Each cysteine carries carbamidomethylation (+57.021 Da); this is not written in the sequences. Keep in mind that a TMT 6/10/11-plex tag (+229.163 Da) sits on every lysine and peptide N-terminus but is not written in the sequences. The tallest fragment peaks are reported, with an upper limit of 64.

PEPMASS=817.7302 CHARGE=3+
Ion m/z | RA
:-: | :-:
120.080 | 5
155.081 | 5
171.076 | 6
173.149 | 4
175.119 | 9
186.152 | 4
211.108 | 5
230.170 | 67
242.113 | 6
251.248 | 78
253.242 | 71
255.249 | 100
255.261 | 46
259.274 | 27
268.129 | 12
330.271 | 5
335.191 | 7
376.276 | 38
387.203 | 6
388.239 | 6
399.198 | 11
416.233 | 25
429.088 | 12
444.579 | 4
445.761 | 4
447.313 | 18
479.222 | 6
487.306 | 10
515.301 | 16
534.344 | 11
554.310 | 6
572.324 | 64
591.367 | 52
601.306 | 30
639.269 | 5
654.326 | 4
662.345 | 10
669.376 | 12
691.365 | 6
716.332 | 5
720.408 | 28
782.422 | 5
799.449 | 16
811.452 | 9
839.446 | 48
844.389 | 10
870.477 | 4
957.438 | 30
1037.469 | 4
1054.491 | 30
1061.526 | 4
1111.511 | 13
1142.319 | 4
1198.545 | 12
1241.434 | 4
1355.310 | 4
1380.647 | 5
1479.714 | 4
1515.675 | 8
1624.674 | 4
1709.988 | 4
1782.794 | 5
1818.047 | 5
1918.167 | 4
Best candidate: GEVGPP(ox)GPP(ox)GFSGPP(ox)GADGQP(ox)GAR
Reliability: 75%
Runners-up: none in contention
Fragment annotation: F immonium at 120.080 | y1 at 175.119 | intact tag at 230.170 | internal SGP at 242.113 | internal GPP(ox) at 268.129 | a2 at 388.239 | y4-NH3 at 399.198 | b2 at 416.233 | y10++ at 479.222 | a3 at 487.306 | b3 at 515.301 | b4-H2O at 554.310 | b4 at 572.324 | y6 at 601.306 | b5 at 669.376 | y7 at 716.332 | b6 at 782.422 | a7 at 811.452 | b7 at 839.446 | y9 at 844.389 | y10 at 957.438 | y11-NH3 at 1037.469 | y11 at 1054.491 | y12 at 1111.511 | y13 at 1198.545 | y16 at 1515.675 | y19 at 1782.794

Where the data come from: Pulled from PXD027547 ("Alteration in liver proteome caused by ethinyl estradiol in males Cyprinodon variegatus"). The material is from Cyprinodon variegatus. Digestion protease: trypsin. Measured on LTQ Orbitrap Elite.